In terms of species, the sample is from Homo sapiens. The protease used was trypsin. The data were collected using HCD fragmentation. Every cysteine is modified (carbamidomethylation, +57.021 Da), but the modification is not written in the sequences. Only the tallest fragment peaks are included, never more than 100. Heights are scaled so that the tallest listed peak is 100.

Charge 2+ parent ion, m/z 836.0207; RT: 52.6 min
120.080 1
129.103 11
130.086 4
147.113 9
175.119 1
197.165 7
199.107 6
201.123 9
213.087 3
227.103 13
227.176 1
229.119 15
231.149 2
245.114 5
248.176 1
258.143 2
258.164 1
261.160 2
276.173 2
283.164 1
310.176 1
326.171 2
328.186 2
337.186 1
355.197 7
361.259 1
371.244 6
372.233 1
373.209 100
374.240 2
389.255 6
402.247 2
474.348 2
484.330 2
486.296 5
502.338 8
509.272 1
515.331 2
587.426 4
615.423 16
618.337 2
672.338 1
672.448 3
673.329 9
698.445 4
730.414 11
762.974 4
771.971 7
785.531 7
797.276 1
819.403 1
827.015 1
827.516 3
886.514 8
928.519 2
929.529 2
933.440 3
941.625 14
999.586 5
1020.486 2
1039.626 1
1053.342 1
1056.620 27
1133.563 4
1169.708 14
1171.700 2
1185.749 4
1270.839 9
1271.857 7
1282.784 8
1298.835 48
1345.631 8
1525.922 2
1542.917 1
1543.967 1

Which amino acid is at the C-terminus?
Lysine (K).

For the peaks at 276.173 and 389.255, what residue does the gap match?
The gap comes to 113.082. The residue that fits is leucine or isoleucine (L/I), residue mass 113.084.

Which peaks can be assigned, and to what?
imm F: 120.080
y1-H2O: 129.103
y1-NH3: 130.086
y1: 147.113
internal PE-CO: 199.107
internal PE: 227.103
internal LL: 227.176
a2: 248.176
y2-H2O: 258.143
b2-H2O: 258.164
internal FL: 261.160
b2: 276.173
y3-H2O: 355.197
a3: 361.259
b3-H2O: 371.244
b3-NH3: 372.233
y3: 373.209
b3: 389.255
a4: 474.348
b4-H2O: 484.330
y4: 486.296
b4: 502.338
a5: 587.426
b5: 615.423
b6: 672.448
b12²⁺: 698.445
y6: 730.414
b13²⁺: 762.974
y13²⁺: 771.971
b7: 785.531
precursor-H2O²⁺: 827.015
precursor-NH3²⁺: 827.516
y7: 886.514
b8: 941.625
y8: 999.586
y9: 1056.620
y10: 1169.708
b10: 1185.749
a11: 1270.839
y11: 1282.784
b11: 1298.835
y13-NH3: 1525.922
y13: 1542.917

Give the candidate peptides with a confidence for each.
{"KFLLLGLRPFIPEK": "99%"}

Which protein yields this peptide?
Cerebral cavernous malformations 2 protein (CCM2, Q9BSQ5), residues 347 to 360.

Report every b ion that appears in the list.
b2, b3, b4, b5, b6, b7, b8, b10, b11, b12 and b13.

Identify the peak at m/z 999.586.
You are looking at y8 at m/z 999.586, which corresponds to the last 8 residues (LRPFIPEK), charge 1+.

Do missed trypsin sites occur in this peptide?
1 in total, after K1.